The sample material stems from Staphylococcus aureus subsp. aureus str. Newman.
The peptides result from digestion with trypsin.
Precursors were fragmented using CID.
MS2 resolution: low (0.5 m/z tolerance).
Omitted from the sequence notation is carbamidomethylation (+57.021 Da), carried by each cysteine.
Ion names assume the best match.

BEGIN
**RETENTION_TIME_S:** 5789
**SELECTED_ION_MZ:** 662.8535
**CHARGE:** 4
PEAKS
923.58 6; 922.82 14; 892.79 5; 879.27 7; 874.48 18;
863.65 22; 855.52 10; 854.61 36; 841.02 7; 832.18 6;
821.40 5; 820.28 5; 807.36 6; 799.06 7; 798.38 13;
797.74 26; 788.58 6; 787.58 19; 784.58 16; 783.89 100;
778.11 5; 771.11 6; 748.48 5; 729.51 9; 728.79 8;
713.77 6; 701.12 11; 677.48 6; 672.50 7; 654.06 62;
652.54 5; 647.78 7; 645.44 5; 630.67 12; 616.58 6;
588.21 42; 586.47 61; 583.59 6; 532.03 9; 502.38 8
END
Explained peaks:
ion	m/z
y4	502.38
y13(3+)	532.03
y14(3+)	586.47
y6	672.50
y19(3+)	783.89
y7	787.58
y7 isotope	788.58
y13(2+)	797.74
b14-H2O(2+)	854.61
b14(2+)	863.65
b8-H2O	874.48
y14(2+)	879.27
b15-H2O(2+)	922.82
Peptide call: EGLPLR[Label:13C(6)15N(4)]SEYHEQYLK[Label:13C(6)15N(2)]DAVLSFK[Label:13C(6)15N(2)] (confidence 0.99)
Modified residues: a heavy SILAC label on R6, a heavy SILAC label on K15 and a heavy SILAC label on K22; Elemental formula: C102[13C]18H184N22[15N]8O36; Precursor mass error: -0.3 ppm; Intensity explained: 54%; Species: Staphylococcus aureus; Observed mass: 2647.385 Da; Residues the ladder does not order: E1-L3, P4-E8, H10-L14, A17-V18, L19-K22